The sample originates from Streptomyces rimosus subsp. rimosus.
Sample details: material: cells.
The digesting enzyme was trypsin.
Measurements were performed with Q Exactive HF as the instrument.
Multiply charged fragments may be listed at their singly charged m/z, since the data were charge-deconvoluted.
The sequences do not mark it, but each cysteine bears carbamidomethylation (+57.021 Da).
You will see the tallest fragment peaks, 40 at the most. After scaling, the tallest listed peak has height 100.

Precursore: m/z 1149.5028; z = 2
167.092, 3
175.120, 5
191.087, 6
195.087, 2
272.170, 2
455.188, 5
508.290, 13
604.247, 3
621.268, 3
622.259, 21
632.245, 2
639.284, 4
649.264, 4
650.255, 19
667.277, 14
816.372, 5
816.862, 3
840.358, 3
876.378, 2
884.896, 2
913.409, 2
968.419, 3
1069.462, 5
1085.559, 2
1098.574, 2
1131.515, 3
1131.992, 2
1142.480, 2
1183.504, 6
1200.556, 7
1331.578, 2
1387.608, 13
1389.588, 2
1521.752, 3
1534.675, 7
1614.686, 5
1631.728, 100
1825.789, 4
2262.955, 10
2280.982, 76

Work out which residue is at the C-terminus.
Arginine (R).

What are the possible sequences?
QGATDGHPFGFNTQGCDVYAR
Confidence: very high
Also possible: -

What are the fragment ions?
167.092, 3 [internal GH-CO]
175.120, 5 [y1]
191.087, 6 [n/a]
195.087, 2 [internal GH]
272.170, 2 [n/a]
455.188, 5 [b5-H2O]
508.290, 13 [y4]
604.247, 3 [n/a]
621.268, 3 [n/a]
622.259, 21 [n/a]
632.245, 2 [n/a]
639.284, 4 [a7]
649.264, 4 [b7-H2O]
650.255, 19 [b7-NH3]
667.277, 14 [b7]
816.372, 5 [y14²⁺]
816.862, 3 [n/a]
840.358, 3 [y7]
876.378, 2 [y15-NH3²⁺]
884.896, 2 [y15²⁺]
913.409, 2 [y16²⁺]
968.419, 3 [b10]
1069.462, 5 [y9]
1085.559, 2 [n/a]
1098.574, 2 [n/a]
1131.515, 3 [n/a]
1131.992, 2 [n/a]
1142.480, 2 [n/a]
1183.504, 6 [y10]
1200.556, 7 [n/a]
1331.578, 2 [n/a]
1387.608, 13 [y12]
1389.588, 2 [n/a]
1521.752, 3 [n/a]
1534.675, 7 [y13]
1614.686, 5 [y14-NH3]
1631.728, 100 [y14]
1825.789, 4 [y16]
2262.955, 10 [n/a]
2280.982, 76 [n/a]

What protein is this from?
Glutathione transport system permease protein GsiD (gsiD3, A0ABY3Z143), residues 81 to 101.